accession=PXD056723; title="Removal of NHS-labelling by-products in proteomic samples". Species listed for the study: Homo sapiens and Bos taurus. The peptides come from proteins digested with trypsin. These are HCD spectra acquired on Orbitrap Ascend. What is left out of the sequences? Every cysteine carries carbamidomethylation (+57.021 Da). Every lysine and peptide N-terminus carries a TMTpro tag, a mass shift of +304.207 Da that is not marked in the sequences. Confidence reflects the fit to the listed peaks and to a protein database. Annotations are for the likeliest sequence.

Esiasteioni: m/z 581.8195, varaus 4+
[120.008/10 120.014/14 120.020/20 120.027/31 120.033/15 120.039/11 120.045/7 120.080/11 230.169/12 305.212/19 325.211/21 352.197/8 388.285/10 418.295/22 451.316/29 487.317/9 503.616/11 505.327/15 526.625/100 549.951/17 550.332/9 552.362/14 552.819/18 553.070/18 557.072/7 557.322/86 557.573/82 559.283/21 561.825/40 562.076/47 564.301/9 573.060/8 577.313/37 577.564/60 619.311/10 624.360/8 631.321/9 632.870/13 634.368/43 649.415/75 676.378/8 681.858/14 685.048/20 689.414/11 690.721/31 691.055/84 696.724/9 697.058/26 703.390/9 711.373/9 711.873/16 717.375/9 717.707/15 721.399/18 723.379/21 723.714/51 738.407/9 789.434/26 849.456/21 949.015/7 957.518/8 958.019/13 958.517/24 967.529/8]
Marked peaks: y1 at 451.316, y2 at 552.362, y3 at 649.415, y3^2 at 325.211, y8^2 at 681.858, y9^2 at 738.407, y11^3 at 564.301, b1 at 418.295, b2 at 505.327, b3 at 634.368, b4 at 721.399, b5 at 849.456, b10^3 at 503.616, b11^3 at 559.283, y8-H3PO4^2 at 632.870, y9-H3PO4^2 at 689.414, b2-H2O at 487.317, b4-H2O at 703.390, b11-H3PO4^2 at 789.434, parent-H3PO4^4 at 557.322, parent-H2O^4 at 577.313, parent-NH3^4 at 577.564, F immonium at 120.080, intact tag at 305.212, parent-H3PO4^4 iso1 at 557.573
Suggested sequence: LSESQLSFRRS(ph)PTK, 95% / LSESQLS(ph)FRRSPTK, 5%
Mods: phosphorylation on S11; Intensity explained: 47%; Cleavages seen: 10 of 13; Residues the ladder does not order: S7-R10